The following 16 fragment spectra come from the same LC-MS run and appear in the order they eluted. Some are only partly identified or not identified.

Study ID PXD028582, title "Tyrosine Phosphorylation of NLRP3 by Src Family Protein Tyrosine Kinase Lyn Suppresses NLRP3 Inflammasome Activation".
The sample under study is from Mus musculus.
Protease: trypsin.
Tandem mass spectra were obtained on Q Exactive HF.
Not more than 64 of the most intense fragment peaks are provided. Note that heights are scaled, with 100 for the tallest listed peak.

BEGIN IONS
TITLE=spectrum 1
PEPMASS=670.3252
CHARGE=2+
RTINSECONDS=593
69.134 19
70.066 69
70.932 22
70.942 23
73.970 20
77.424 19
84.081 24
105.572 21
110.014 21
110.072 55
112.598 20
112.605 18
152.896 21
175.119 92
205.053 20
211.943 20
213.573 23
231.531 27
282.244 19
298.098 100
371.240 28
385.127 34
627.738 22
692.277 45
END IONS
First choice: C(cam)HSWQNRPVR [probable]
Peak identities: 298.098 = b(2); 175.119 = y(1); 70.066 = immonium P; 110.072 = immonium H; 385.127 = b(3); 371.240 = y(3)

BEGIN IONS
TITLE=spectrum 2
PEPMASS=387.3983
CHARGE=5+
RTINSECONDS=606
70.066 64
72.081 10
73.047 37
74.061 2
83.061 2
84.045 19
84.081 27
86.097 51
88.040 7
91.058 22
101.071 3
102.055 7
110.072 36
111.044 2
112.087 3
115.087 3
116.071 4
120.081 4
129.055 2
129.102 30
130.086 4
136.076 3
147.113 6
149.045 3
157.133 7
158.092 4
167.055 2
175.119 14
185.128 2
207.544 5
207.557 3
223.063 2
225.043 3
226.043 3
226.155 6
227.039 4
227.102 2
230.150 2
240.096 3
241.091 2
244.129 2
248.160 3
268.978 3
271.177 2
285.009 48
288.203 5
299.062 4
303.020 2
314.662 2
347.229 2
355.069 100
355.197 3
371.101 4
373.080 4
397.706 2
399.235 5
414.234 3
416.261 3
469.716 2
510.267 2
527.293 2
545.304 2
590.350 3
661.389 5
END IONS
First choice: RRGEEGHDPKEPEQLR [probable]
Peak identities: 70.066 = immonium P; 86.097 = immonium L/I; 110.072 = immonium H; 84.081 = immonium K-NH3; 84.045 = immonium E-H2O; 175.119 = y(1); 102.055 = immonium E; 88.040 = immonium D; 288.203 = y(2); 399.235 = y(3)-NH3; 158.092 = y(1)-NH3; 355.197 = internal-PKE; 101.071 = immonium Q; 416.261 = y(3); 112.087 = immonium R-NH3; 527.293 = y(4)-H2O; 314.662 = b(5) 2+; 545.304 = y(4); 271.177 = y(2)-NH3

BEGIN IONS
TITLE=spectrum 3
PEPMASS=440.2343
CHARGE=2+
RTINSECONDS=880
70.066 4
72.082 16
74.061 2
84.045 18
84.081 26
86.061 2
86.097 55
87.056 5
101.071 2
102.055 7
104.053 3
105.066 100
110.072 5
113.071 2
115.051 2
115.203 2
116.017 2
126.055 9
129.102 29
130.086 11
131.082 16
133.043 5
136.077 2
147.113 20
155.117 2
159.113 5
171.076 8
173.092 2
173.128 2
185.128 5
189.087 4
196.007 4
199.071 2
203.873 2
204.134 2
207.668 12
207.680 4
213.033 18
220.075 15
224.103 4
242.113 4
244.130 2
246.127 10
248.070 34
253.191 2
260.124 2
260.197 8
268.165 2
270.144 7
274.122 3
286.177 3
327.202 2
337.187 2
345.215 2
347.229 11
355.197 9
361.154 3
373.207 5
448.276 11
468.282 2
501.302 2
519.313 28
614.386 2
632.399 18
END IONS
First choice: SC(cam)IATSIK [secure]
Peak identities: 86.097 = immonium L/I; 248.070 = b(2); 129.102 = y(1)-H2O; 519.313 = y(5); 84.081 = immonium K-NH3; 147.113 = y(1); 632.399 = y(6); 220.075 = a(2); 347.229 = y(3); 130.086 = y(1)-NH3; 448.276 = y(4); 260.197 = y(2); 373.207 = internal-IATS; 133.043 = immonium C(cam); 242.113 = internal-ATS-H2O; 361.154 = b(3); 286.177 = internal-IAT; 268.165 = internal-IAT-H2O; 74.061 = immonium T; 501.302 = y(5)-H2O; 260.124 = internal-ATS; 614.386 = y(6)-H2O

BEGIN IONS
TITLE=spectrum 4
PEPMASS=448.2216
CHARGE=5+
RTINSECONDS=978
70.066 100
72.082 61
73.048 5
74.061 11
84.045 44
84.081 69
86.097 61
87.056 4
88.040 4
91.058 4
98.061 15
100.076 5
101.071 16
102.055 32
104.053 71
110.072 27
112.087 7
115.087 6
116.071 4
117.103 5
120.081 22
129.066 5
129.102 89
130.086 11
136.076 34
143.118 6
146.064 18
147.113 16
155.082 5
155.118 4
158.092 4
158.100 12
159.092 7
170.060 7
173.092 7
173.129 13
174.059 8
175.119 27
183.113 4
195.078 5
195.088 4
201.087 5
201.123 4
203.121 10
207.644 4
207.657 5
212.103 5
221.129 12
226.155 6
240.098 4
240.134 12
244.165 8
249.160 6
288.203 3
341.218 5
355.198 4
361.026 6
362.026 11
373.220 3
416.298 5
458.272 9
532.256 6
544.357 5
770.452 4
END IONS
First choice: TEGGATVTVKDDQVFSM(ox)NPPK [uncertain]
Peak identities: 70.066 = immonium P; 129.102 = y(1)-H2O; 104.053 = immonium M; 84.081 = immonium K-NH3; 72.082 = immonium V; 84.045 = immonium E-H2O; 102.055 = immonium E; 120.081 = immonium F; 147.113 = y(1); 101.071 = immonium Q; 74.061 = y(1) 2+; 130.086 = y(1)-NH3; 244.165 = y(2); 226.155 = y(2)-H2O; 341.218 = y(3); 88.040 = immonium D; 87.056 = immonium N

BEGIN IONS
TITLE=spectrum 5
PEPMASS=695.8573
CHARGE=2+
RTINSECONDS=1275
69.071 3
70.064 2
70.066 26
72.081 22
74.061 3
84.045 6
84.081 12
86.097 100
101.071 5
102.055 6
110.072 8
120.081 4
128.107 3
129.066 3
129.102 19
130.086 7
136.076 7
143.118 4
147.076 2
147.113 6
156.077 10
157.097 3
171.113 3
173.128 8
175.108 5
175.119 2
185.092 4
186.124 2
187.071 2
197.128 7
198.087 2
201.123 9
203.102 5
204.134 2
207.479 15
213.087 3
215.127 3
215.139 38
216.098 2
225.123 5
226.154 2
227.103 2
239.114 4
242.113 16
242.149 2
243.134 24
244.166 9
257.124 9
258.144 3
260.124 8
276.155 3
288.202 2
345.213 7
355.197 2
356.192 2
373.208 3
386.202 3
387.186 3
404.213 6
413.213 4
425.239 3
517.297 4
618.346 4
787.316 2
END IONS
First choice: ELISSQDTLQEK [secure]
Peak identities: 86.097 = immonium L/I; 215.139 = a(2); 243.134 = b(2); 129.102 = y(1)-H2O; 84.081 = immonium K-NH3; 201.123 = internal-IS; 173.128 = internal-IS-CO; 130.086 = y(1)-NH3; 147.113 = y(1); 84.045 = immonium E-H2O; 102.055 = a(1); 404.213 = y(3); 101.071 = immonium Q; 225.123 = b(2)-H2O; 618.346 = y(5); 517.297 = y(4); 74.061 = immonium T; 387.186 = y(3)-NH3; 258.144 = y(2)-H2O; 425.239 = b(4)-H2O; 386.202 = y(3)-H2O; 276.155 = y(2); 198.087 = internal-SQ-H2O; 216.098 = internal-SQ; 242.149 = internal-LQ

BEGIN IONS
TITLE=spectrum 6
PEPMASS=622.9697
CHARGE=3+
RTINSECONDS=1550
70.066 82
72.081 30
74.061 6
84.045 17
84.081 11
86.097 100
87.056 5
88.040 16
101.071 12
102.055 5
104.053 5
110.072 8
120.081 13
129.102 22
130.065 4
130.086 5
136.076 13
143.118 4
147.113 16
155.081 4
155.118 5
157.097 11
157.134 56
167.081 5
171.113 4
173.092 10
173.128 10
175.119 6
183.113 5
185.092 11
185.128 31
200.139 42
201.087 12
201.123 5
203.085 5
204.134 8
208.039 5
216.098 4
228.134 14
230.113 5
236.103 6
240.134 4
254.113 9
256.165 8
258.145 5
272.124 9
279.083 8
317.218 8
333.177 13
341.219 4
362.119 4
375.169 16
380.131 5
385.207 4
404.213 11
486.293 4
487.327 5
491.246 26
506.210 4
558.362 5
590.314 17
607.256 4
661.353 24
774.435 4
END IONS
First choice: NIM(ox)MTQSPSSLAVSAGEK [probable]; alternatively NIMM(ox)TQSPSSLAVSAGEK [outside chance]
Peak identities for the first candidate: 86.097 = immonium L/I; 70.066 = immonium P; 157.134 = internal-LA-CO; 200.139 = a(2); 185.128 = internal-LA; 72.081 = immonium V; 491.246 = y(5); 661.353 = y(7); 129.102 = y(1)-H2O; 590.314 = y(6); 84.045 = immonium E-H2O; 147.113 = y(1); 375.169 = b(3); 228.134 = b(2); 333.177 = y(3); 101.071 = immonium Q; 404.213 = y(4); 84.081 = immonium K-NH3; 185.092 = internal-SP; 157.097 = internal-SP-CO; 173.128 = internal-SL-CO; 254.113 = internal-SPS-H2O; 272.124 = internal-SPS; 279.083 = internal-M(ox)M; 74.061 = y(1) 2+; 183.113 = internal-SL-H2O; 102.055 = immonium E; 201.123 = internal-SL; 130.086 = y(1)-NH3; 104.053 = immonium M; 230.113 = internal-TQ; 167.081 = internal-SP-H2O; 87.056 = a(1); 380.131 = internal-M(ox)MT; 258.145 = y(2)-H2O; 216.098 = internal-QS; 143.118 = internal-AV-CO; 506.210 = b(4); 362.119 = internal-M(ox)MT-H2O; 385.207 = internal-PSSL; 774.435 = y(8); 171.113 = internal-AV; 607.256 = b(5)

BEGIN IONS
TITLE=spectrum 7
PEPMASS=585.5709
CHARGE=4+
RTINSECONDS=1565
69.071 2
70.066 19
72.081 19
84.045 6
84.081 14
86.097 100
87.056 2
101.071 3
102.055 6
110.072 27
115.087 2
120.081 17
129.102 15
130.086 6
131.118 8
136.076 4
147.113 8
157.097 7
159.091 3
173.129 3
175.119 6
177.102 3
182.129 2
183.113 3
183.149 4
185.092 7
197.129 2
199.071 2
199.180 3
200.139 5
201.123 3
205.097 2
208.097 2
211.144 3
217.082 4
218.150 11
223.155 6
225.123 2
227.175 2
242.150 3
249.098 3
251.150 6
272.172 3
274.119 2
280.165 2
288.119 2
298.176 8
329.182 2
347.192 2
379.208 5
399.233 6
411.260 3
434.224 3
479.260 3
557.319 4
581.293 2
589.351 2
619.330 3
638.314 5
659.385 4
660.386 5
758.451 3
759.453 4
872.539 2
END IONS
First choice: LQHLLDHPRHVEILGFSEAK [probable]
Peak identities: 86.097 = immonium L/I; 110.072 = immonium H; 72.081 = immonium V; 70.066 = immonium P; 120.081 = immonium F; 129.102 = y(1)-H2O; 84.081 = immonium K-NH3; 218.150 = y(2); 147.113 = y(1); 251.150 = internal-HL; 84.045 = immonium E-H2O; 130.086 = y(1)-NH3; 102.055 = immonium E; 223.155 = internal-HL-CO; 379.208 = b(3); 200.139 = y(2)-H2O; 638.314 = y(6); 217.082 = internal-SE; 242.150 = b(2); 177.102 = internal-GF-CO; 434.224 = y(4); 101.071 = immonium Q; 479.260 = internal-HLLD; 201.123 = y(2)-NH3; 619.330 = internal-PRHVE; 199.180 = internal-LL-CO; 225.123 = b(2)-NH3; 205.097 = internal-GF; 329.182 = y(3)-H2O; 227.175 = internal-LL; 347.192 = y(3); 581.293 = y(5); 199.071 = internal-SE-H2O; 288.119 = internal-SEA
Looks chimeric with: SPILVATAVAAR [z=2] - 175.119 = y(1); 185.092 = b(2); 298.176 = b(3); 411.260 = b(4); 659.385 = y(7); 758.451 = y(8)

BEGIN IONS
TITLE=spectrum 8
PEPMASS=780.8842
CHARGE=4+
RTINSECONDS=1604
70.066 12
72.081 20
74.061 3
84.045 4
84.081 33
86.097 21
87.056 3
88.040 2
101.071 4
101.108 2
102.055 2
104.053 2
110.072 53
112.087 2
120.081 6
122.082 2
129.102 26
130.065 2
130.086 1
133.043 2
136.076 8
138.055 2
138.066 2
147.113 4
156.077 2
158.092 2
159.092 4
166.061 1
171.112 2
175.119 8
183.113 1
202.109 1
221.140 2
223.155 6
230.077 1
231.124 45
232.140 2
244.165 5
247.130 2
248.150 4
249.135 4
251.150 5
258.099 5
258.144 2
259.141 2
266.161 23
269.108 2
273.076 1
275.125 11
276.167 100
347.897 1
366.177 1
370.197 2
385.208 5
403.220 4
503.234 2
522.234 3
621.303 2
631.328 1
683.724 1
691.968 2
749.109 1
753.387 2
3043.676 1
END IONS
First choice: KHHLDGETEEERIRADIVENQVMDTR [probable]
Peak identities: 276.167 = y(2); 110.072 = immonium H; 84.081 = immonium K-NH3; 266.161 = b(2); 86.097 = immonium L/I; 72.081 = immonium V; 275.125 = internal-HH; 175.119 = y(1); 223.155 = internal-HL-CO; 251.150 = internal-HL; 385.208 = b(3)-H2O; 84.045 = immonium E-H2O; 249.135 = b(2)-NH3; 403.220 = b(3); 101.071 = immonium Q; 248.150 = b(2)-H2O; 74.061 = immonium T; 87.056 = immonium N; 522.234 = y(4); 101.108 = a(1); 259.141 = y(2)-NH3; 621.303 = y(5); 158.092 = y(1)-NH3; 88.040 = immonium D; 102.055 = immonium E; 247.130 = internal-HH-CO; 112.087 = immonium R-NH3; 104.053 = immonium M; 503.234 = internal-HHLD; 366.177 = y(6)-H2O 2+; 631.328 = b(5)

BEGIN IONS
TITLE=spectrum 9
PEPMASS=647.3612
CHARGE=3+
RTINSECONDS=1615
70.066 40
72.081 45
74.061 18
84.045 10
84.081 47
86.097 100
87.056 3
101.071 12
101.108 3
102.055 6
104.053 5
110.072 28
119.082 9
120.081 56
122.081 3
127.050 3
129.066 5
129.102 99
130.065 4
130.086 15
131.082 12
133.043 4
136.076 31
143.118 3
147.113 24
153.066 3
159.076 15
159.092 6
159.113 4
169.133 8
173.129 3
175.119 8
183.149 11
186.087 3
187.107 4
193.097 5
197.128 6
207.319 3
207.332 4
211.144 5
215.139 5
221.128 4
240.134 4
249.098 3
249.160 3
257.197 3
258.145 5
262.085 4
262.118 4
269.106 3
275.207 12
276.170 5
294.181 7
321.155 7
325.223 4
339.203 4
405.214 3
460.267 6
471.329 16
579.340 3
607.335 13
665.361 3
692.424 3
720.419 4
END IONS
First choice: RGFVFITFKEEDPVKK [probable]
Peak identities: 86.097 = immonium L/I; 129.102 = y(1)-H2O; 120.081 = immonium F; 84.081 = immonium K-NH3; 72.081 = immonium V; 70.066 = immonium P; 147.113 = y(1); 74.061 = y(1) 2+; 471.329 = y(4); 130.086 = y(1)-NH3; 607.335 = b(5); 275.207 = y(2); 84.045 = immonium E-H2O; 169.133 = internal-PV-CO; 460.267 = b(4); 197.128 = internal-PV; 102.055 = immonium E; 258.145 = internal-KE; 276.170 = internal-FK; 215.139 = internal-IT; 720.419 = b(6); 325.223 = internal-PVK; 240.134 = internal-KE-H2O; 257.197 = y(2)-H2O; 692.424 = a(6); 405.214 = internal-FKE; 101.108 = immonium K; 579.340 = a(5)

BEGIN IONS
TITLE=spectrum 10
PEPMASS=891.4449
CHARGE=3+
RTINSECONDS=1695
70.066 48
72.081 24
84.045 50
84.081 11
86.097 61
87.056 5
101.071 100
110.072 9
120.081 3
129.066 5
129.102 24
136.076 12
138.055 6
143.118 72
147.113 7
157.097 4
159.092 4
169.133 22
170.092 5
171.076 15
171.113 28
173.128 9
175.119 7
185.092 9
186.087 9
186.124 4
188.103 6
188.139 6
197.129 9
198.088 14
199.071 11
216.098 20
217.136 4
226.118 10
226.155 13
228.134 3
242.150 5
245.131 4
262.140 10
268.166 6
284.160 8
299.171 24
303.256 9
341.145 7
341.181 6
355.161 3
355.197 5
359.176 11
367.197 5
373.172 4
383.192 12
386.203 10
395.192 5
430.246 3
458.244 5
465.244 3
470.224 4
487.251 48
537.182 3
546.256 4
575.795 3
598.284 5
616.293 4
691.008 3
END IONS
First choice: GLQSPVADYEEPKIQWSKEPQDK [probable]
Peak identities: 101.071 = immonium Q; 143.118 = a(2); 86.097 = immonium L/I; 84.045 = immonium E-H2O; 487.251 = y(4); 70.066 = immonium P; 171.113 = b(2); 129.102 = y(1)-H2O; 299.171 = b(3); 72.081 = immonium V; 169.133 = internal-PV-CO; 216.098 = internal-QS; 198.088 = internal-QS-H2O; 226.155 = internal-PK; 136.076 = immonium Y; 383.192 = internal-PVAD; 84.081 = immonium K-NH3; 226.118 = internal-PQ; 386.203 = b(4); 262.140 = y(2); 197.129 = internal-PV; 185.092 = internal-SP; 284.160 = internal-SPV; 147.113 = y(1); 341.145 = internal-PQD; 268.166 = internal-PVA; 188.103 = internal-QS-CO; 355.197 = internal-EPK; 242.150 = internal-LQ; 598.284 = y(5)-H2O; 159.092 = immonium W; 157.097 = internal-SP-CO; 616.293 = y(5); 470.224 = y(4)-NH3; 373.172 = y(3)-NH3; 546.256 = internal-PVADY; 465.244 = b(5)-H2O; 537.182 = internal-DYEE; 355.161 = internal-EPQ

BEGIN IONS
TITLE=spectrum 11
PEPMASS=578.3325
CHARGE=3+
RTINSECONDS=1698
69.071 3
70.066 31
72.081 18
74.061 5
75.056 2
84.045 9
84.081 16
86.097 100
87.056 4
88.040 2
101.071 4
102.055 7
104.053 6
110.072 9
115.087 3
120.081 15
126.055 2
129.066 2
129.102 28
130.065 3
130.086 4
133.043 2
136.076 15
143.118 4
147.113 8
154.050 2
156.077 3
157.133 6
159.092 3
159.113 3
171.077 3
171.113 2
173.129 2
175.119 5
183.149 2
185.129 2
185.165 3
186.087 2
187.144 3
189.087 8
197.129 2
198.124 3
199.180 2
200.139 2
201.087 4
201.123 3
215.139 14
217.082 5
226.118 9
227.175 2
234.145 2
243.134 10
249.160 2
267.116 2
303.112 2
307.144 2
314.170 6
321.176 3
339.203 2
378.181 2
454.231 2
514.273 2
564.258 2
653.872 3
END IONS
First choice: IEAIPQIDKYLKSSK [probable]
Peak identities: 86.097 = immonium L/I; 70.066 = immonium P; 129.102 = y(1)-H2O; 84.081 = immonium K-NH3; 136.076 = immonium Y; 215.139 = a(2); 243.134 = b(2); 226.118 = internal-PQ; 84.045 = immonium E-H2O; 147.113 = y(1); 102.055 = immonium E; 314.170 = b(3); 157.133 = internal-AI-CO; 74.061 = y(1) 2+; 201.087 = internal-EA; 130.086 = y(1)-NH3; 101.071 = immonium Q; 653.872 = y(11) 2+; 321.176 = y(3); 198.124 = internal-PQ-CO; 185.129 = internal-AI; 88.040 = immonium D; 454.231 = internal-PQID; 339.203 = internal-IPQ; 234.145 = y(2)

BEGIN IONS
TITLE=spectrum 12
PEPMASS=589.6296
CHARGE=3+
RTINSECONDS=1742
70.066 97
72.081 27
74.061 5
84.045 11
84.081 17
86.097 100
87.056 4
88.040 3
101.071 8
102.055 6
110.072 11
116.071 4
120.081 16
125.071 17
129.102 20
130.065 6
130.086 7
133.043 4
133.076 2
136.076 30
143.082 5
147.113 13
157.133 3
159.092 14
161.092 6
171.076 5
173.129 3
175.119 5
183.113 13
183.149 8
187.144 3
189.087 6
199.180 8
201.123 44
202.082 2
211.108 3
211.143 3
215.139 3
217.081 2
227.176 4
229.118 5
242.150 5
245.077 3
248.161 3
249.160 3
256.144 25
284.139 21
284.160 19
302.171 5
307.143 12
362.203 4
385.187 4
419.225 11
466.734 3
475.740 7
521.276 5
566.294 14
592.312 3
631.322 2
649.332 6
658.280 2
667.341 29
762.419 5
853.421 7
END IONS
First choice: KSPDFNLTGSQSNMLK [uncertain]
Peak identities: 86.097 = immonium L/I; 70.066 = immonium P; 129.102 = y(1)-H2O; 84.081 = immonium K-NH3; 120.081 = immonium F; 147.113 = y(1); 84.045 = immonium Q-NH3; 101.071 = immonium Q; 130.086 = y(1)-NH3; 74.061 = y(1) 2+; 87.056 = immonium N; 88.040 = immonium D; 592.312 = y(5)
Looks chimeric with: EVPWTFGGGTK [z=2] - 229.118 = b(2); 248.161 = y(2); 362.203 = y(4); 419.225 = y(5); 566.294 = y(6); 667.341 = y(7); 853.421 = y(8)

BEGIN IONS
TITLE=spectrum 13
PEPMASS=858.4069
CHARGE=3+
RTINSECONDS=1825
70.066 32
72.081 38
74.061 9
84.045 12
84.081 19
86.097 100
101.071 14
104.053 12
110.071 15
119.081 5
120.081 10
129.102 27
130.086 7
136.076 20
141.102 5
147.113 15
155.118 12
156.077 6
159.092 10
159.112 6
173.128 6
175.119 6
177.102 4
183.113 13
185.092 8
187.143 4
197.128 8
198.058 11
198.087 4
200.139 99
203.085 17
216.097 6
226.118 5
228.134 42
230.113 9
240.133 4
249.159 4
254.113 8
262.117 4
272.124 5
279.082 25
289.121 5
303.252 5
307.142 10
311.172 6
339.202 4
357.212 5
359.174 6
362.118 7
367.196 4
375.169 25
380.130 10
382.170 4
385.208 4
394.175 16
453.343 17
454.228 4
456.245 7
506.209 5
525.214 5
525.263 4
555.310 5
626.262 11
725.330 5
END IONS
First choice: NIM(ox)MTQSPSSLAVSAGEKVTMSC(cam)K [uncertain]; alternatively NIMM(ox)TQSPSSLAVSAGEKVTMSC(cam)K [outside chance]
Peak identities for the first candidate: 86.097 = immonium L/I; 200.139 = a(2); 228.134 = b(2); 72.081 = immonium V; 70.066 = immonium P; 129.102 = y(1)-H2O; 279.082 = internal-M(ox)M; 375.169 = b(3); 84.081 = immonium K-NH3; 394.175 = y(3); 147.113 = y(1); 101.071 = immonium Q; 84.045 = immonium E-H2O; 104.053 = immonium M; 626.262 = y(5); 307.142 = y(2); 380.130 = internal-M(ox)MT; 230.113 = internal-TQ; 74.061 = y(1) 2+; 185.092 = internal-SP; 254.113 = internal-SPS-H2O; 362.118 = internal-M(ox)MT-H2O; 456.245 = internal-PSSLA; 130.086 = y(1)-NH3; 311.172 = b(3)-CH4SO; 216.097 = internal-QS; 525.214 = y(4); 357.212 = internal-EKV; 272.124 = internal-SPS; 555.310 = internal-PSSLAV; 506.209 = b(4); 725.330 = y(6); 385.208 = internal-PSSL; 339.202 = internal-EKV-H2O; 198.087 = internal-QS-H2O

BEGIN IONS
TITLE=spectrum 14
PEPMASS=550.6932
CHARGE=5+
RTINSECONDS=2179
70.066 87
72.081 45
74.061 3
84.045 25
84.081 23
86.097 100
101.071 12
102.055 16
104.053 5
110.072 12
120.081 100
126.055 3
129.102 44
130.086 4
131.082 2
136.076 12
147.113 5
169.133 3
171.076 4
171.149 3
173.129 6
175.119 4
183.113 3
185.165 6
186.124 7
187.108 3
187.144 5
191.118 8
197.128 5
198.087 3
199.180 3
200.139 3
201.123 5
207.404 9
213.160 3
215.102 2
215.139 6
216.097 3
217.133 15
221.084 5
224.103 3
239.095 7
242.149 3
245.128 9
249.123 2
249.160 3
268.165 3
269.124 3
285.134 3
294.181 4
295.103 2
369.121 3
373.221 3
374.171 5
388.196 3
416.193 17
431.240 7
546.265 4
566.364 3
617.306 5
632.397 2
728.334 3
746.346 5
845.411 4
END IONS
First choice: QSAFPFESGKPFKIQVLVEADHFK [probable]
Peak identities: 120.081 = immonium F; 86.097 = immonium L/I; 70.066 = immonium P; 72.081 = immonium V; 129.102 = y(1)-H2O; 84.045 = immonium E-H2O; 84.081 = immonium K-NH3; 416.193 = b(4)-H2O; 102.055 = immonium E; 217.133 = internal-FP-CO; 110.072 = immonium H; 101.071 = a(1); 245.128 = internal-FP; 431.240 = y(3); 186.124 = internal-GK; 185.165 = internal-VL-CO; 374.171 = internal-PFE; 617.306 = y(5); 147.113 = y(1); 746.346 = y(6); 294.181 = y(2); 845.411 = y(7); 546.265 = y(4); 130.086 = y(1)-NH3; 269.124 = b(3)-H2O; 373.221 = internal-KPF; 213.160 = internal-VL; 74.061 = y(1) 2+; 216.097 = b(2); 728.334 = y(6)-H2O; 198.087 = b(2)-H2O; 285.134 = internal-HF; 242.149 = internal-IQ

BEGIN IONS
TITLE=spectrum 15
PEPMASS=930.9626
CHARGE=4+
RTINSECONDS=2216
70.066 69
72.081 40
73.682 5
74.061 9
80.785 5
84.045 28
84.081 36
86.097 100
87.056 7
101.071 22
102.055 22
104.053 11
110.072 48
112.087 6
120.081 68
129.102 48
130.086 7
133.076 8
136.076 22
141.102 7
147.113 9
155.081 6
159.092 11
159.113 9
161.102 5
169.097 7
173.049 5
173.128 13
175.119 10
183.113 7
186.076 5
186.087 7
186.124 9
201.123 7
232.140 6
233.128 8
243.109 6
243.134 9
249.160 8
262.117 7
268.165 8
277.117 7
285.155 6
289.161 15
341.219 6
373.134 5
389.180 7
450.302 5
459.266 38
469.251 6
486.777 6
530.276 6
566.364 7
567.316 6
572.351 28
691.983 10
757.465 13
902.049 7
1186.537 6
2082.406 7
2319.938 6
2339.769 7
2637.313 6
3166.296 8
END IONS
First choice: MRLEKEIETYHNLLEGGQEDFESSGAGKIGLGGR [probable]
Peak identities: 86.097 = immonium L/I; 120.081 = immonium F; 110.072 = immonium H; 459.266 = y(5); 84.081 = immonium K-NH3; 84.045 = immonium E-H2O; 572.351 = y(6); 136.076 = immonium Y; 101.071 = immonium Q; 102.055 = immonium E; 289.161 = y(3); 757.465 = y(8); 104.053 = immonium M; 175.119 = y(1); 74.061 = immonium T; 186.087 = internal-GAG; 87.056 = immonium N; 201.123 = b(3) 2+; 285.155 = internal-GLGG; 530.276 = b(4); 486.777 = y(11) 2+; 341.219 = internal-NLL; 232.140 = y(2); 243.109 = internal-GGQ; 112.087 = immonium R-NH3; 373.134 = internal-QED

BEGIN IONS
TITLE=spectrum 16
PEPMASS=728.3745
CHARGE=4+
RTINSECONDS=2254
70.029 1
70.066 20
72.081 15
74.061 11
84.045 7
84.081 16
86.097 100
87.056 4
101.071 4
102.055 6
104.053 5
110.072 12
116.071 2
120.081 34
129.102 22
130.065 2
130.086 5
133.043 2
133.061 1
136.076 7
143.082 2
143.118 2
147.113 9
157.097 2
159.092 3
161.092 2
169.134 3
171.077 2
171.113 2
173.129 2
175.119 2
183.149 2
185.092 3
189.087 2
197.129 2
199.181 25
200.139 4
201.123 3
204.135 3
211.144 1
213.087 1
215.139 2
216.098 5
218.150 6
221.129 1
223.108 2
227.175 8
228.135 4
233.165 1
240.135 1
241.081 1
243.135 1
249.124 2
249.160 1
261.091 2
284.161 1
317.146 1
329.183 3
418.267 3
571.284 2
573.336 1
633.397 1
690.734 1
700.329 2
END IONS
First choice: LLEDRVAEFTTNLMEEEEKSKSLAK [uncertain]
Peak identities: 86.097 = immonium L/I; 120.081 = immonium F; 199.181 = a(2); 129.102 = y(1)-H2O; 84.081 = immonium K-NH3; 72.081 = immonium V; 74.061 = y(1) 2+; 147.113 = y(1); 227.175 = b(2); 84.045 = immonium E-H2O; 218.150 = y(2); 102.055 = immonium E; 130.086 = y(1)-NH3; 216.098 = internal-TN; 104.053 = immonium M; 200.139 = y(2)-H2O; 87.056 = immonium N; 228.135 = internal-NL; 201.123 = y(2)-NH3; 418.267 = y(4); 329.183 = internal-TNL; 171.113 = internal-VA; 215.139 = internal-LE-CO; 261.091 = internal-ME; 143.118 = internal-VA-CO; 249.124 = internal-FT; 633.397 = y(6); 243.135 = internal-LE; 221.129 = internal-FT-CO; 317.146 = internal-TTN